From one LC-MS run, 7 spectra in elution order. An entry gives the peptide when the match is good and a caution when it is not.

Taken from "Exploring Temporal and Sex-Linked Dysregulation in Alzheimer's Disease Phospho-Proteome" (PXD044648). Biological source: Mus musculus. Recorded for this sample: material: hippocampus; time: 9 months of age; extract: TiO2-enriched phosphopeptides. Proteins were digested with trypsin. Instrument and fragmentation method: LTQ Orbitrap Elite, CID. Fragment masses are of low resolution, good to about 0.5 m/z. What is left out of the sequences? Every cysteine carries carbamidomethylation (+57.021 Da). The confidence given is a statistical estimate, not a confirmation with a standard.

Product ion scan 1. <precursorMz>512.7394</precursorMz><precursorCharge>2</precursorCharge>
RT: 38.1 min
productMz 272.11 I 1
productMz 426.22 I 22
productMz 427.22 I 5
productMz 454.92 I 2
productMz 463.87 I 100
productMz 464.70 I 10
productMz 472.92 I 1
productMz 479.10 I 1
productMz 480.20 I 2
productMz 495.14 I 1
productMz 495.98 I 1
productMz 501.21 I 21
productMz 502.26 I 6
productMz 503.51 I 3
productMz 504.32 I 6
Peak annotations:
  463.87 parent-98^2+
  426.22 y4
  501.21 b4-98
  502.26 b4-98 M+1
  427.22 y4 M+1
Peptide: RQFS(ph)PGPR
P(correct): 0.90

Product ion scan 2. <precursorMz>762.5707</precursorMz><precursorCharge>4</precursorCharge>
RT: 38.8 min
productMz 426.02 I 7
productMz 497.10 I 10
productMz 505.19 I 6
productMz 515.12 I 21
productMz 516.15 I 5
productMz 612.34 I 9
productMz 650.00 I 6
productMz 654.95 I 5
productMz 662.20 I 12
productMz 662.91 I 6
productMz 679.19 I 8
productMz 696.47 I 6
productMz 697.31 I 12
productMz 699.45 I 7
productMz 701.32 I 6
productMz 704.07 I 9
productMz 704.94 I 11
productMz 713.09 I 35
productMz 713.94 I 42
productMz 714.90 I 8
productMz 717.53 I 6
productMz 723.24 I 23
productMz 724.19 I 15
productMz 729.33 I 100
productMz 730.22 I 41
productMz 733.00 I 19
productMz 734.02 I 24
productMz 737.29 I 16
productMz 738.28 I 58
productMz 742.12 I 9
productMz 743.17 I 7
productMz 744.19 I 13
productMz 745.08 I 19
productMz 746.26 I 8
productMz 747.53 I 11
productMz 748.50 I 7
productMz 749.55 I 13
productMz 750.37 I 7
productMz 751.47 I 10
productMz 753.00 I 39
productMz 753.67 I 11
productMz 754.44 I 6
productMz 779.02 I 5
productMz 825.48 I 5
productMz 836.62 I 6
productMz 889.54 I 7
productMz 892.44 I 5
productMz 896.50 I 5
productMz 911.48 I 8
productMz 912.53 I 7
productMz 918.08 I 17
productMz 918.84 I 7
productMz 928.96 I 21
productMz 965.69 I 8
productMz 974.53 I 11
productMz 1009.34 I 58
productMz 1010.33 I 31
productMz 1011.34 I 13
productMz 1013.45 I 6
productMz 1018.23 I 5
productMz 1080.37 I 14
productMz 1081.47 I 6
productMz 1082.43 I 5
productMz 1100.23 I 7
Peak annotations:
  1009.34 b9
  738.28 parent-98^4+
  1010.33 b9 M+1
  918.08 b16^2+
  697.31 b12^2+
  974.53 b17^2+
  965.69 b17-18^2+
  1100.23 y9
  889.54 b15^2+
  1013.45 y8
  1018.23 b18^2+
  825.48 b14^2+
  779.02 y14-98^2+
Peptide: EHQASQEAQQQQQQQGLSDQDS(ph)PDEK
P(correct): 0.85

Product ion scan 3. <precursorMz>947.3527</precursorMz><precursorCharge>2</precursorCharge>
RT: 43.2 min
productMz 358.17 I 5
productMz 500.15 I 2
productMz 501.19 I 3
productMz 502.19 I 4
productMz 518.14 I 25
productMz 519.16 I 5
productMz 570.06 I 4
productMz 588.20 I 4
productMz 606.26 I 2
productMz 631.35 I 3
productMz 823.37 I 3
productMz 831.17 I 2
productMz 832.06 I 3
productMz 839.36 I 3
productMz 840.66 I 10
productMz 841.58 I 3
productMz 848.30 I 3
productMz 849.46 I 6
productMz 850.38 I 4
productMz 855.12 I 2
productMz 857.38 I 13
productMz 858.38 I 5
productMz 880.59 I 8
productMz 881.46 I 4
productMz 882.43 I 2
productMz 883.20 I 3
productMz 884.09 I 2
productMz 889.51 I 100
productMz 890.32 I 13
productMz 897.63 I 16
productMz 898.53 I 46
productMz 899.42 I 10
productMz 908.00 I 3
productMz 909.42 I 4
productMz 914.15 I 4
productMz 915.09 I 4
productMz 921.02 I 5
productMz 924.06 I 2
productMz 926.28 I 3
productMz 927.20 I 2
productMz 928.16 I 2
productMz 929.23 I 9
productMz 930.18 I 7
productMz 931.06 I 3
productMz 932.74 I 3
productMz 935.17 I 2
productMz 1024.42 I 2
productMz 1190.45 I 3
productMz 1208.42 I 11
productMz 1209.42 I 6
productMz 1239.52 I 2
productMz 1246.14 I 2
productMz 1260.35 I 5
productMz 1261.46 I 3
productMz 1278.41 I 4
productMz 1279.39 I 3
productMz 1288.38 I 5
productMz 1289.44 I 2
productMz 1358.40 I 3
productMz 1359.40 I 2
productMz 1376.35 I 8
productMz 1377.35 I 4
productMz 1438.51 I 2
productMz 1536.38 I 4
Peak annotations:
  898.53 parent-98^2+
  518.14 y4
  857.38 y7
  1376.35 b12
  858.38 y7 M+1
  1288.38 y10
  358.17 y3
  519.16 y4 M+1
  1377.35 b12 M+1
  588.20 b6-18
  1536.38 b13
  1278.41 b12-98
  1279.39 b12-98 M+1
  926.28 y8-98
  501.19 y4-17
  1358.40 b12-18
  631.35 y5
  1190.45 y10-98
  500.15 y4-18
  1438.51 b13-98
  927.20 y8-98 M+1
  1289.44 y10 M+1
  606.26 b6
  1024.42 y8
Peptide: SETSSNPS(ph)S(ph)PEICPNK
P(correct): 0.50
Could also be: SETS(ph)SNPSS(ph)PEICPNK 0.15; SETSS(ph)NPSS(ph)PEICPNK 0.10; S(ph)ETSSNPSS(ph)PEICPNK 0.10
The doubt is over which residue is modified.

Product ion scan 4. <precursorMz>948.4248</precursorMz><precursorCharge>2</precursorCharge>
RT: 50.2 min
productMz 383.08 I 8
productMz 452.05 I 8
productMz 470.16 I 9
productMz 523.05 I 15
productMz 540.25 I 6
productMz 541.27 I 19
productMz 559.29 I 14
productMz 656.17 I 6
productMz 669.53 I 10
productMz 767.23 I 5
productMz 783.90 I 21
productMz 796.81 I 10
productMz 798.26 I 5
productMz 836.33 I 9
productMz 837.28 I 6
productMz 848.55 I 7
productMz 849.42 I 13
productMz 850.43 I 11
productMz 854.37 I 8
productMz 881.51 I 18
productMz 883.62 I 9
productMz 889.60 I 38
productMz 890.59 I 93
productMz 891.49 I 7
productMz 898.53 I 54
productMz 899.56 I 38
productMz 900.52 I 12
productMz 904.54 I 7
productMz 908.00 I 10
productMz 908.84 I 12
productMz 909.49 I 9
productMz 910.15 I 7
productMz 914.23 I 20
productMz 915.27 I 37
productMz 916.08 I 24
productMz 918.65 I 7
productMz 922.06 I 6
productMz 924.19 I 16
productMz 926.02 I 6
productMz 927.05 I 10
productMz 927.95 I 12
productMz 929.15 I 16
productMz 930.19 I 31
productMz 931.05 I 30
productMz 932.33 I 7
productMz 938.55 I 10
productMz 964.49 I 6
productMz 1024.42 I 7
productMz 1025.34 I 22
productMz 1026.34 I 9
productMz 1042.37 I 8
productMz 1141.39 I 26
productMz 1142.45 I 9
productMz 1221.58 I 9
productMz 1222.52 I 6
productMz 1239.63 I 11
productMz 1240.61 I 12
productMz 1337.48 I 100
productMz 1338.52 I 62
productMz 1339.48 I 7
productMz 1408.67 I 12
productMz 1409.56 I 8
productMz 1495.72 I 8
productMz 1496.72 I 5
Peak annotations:
  1337.48 y11
  1338.52 y11 M+1
  1141.39 y9
  1025.34 y8-17
  783.90 y14^2+
  914.23 y7
  541.27 b6-18
  559.29 b6
  1240.61 y10 or b12
  1408.67 y12
  1239.63 y11-98
  669.53 y11^2+
  1026.34 y8-17 M+1
  1142.45 y9 M+1
  470.16 b5-18
  383.08 b4-18
  1042.37 y8
  854.37 b9
  1495.72 y13
  1409.56 y12 M+1
  848.55 y15^2+
  1024.42 y8-18
  964.49 b10-18
  1496.72 y13 M+1
  767.23 y6-18
Peptide: EAEASAPVVQEES(ph)SINR
P(correct): 0.55
Could also be: EAEASAPVVQEESS(ph)INR 0.45
The doubt is over which residue is modified.

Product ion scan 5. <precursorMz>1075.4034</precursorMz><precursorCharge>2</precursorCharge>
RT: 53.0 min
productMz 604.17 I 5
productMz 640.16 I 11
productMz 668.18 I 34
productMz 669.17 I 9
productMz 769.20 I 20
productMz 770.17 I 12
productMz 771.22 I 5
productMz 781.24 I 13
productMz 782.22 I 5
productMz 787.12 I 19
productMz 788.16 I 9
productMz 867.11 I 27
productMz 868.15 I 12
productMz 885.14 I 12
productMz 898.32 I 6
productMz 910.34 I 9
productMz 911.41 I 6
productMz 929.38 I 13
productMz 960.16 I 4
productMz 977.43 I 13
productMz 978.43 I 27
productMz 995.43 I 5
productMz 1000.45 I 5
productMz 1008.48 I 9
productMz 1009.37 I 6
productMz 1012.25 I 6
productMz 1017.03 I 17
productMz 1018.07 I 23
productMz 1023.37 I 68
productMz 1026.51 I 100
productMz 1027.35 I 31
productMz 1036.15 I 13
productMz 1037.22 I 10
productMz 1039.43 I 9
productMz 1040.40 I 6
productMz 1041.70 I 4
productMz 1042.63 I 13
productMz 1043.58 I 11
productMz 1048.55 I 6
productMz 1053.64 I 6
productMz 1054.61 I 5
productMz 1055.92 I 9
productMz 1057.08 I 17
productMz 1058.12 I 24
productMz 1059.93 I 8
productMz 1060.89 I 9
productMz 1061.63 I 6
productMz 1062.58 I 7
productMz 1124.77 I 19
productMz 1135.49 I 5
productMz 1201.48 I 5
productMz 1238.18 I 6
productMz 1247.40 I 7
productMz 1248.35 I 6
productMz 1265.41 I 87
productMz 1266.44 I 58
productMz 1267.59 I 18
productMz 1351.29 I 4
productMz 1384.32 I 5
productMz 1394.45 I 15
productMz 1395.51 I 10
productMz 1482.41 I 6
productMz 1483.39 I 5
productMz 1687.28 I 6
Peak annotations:
  1026.51 parent-98^2+
  1265.41 y11
  1266.44 y11 M+1
  668.18 y6
  867.11 b7-18
  787.12 b7-98
  1394.45 y12
  781.24 y7
  885.14 b7
  1395.51 y12 M+1
  910.34 y8
  788.16 b7-98 M+1
  1039.43 y9
  669.17 y6 M+1
  1247.40 y11-18
  1482.41 b12
  911.41 y8 M+1
  1040.40 y9 M+1
  782.22 y7 M+1
  1483.39 b12 M+1
  1384.32 b12-98
  1351.29 b11-18
Peptide: ES(ph)ESDQEPEEEIGM(ox)TSEK
P(correct): 0.55
Could also be: ESES(ph)DQEPEEEIGM(ox)TSEK 0.35
The doubt is over which residue is modified.

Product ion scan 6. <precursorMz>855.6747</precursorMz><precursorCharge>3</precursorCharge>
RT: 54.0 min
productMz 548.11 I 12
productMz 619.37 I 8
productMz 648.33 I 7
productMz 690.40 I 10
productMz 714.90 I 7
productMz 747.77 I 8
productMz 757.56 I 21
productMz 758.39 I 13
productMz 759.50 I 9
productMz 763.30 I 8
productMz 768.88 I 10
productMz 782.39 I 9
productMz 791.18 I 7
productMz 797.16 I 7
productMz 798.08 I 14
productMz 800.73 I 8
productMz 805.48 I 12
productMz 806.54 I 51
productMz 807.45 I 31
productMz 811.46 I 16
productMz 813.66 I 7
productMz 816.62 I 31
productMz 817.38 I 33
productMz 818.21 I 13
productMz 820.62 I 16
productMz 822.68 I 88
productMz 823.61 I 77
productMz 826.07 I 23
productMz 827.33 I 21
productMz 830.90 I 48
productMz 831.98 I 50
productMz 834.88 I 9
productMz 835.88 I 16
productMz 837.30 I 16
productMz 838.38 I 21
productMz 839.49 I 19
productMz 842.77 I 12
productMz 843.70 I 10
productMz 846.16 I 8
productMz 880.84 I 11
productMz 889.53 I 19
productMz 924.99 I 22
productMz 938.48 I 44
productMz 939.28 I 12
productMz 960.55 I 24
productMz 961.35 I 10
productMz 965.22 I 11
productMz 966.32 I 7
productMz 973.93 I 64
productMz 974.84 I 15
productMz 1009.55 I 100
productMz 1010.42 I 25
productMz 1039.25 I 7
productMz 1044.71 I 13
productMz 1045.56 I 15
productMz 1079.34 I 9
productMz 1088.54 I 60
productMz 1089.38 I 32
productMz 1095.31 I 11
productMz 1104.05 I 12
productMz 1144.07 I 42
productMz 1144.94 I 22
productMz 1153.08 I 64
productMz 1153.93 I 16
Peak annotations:
  1009.55 y18^2+
  973.93 y17^2+
  1153.08 y21^2+
  1088.54 y20^2+
  938.48 y16^2+
  924.99 y17-98^2+
  889.53 y16-98^2+
  1104.05 y21-98^2+
  805.48 b8
  548.11 b5
  880.84 y15^2+
  690.40 b7 or y12^2+
  619.37 b6
  747.77 y13^2+
  1039.25 y20-98^2+
Peptide: FLESAAADVS(ph)DEDEDEDTDGRAK
P(correct): 0.75
Could also be: FLESAAADVSDEDEDEDT(ph)DGRAK 0.15
The doubt is over which residue is modified.

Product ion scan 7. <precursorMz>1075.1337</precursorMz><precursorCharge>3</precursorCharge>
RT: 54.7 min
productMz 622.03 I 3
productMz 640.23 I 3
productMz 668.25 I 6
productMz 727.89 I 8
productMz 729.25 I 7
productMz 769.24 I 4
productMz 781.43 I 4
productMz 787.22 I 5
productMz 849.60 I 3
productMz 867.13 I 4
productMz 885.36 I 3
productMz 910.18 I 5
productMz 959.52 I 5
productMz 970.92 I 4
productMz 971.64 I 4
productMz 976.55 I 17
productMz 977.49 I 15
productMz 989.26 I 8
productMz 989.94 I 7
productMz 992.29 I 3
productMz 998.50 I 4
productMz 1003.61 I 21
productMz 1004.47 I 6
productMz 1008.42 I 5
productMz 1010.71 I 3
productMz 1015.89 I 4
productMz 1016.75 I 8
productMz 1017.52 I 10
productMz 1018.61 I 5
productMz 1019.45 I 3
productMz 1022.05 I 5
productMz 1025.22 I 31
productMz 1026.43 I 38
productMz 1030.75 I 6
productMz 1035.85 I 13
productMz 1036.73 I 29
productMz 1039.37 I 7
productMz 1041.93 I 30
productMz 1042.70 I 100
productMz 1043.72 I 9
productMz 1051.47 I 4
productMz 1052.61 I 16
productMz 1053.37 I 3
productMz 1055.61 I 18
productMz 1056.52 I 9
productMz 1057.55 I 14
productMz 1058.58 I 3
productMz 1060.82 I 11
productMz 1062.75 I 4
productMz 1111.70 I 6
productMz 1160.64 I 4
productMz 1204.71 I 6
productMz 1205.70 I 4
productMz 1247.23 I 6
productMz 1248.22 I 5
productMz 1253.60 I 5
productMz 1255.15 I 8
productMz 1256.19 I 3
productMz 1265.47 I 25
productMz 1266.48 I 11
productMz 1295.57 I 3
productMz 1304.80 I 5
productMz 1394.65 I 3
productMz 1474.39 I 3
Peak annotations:
  1042.70 parent-98^3+
  1017.52 b27^3+
  1051.47 y9-98
Peptide: VDNSSLTGESEPQTRSPECTHES(ph)PLETR
P(correct): 0.75
Could also be: VDNSSLTGESEPQTRS(ph)PECTHESPLETR 0.05
The doubt is over which residue is modified.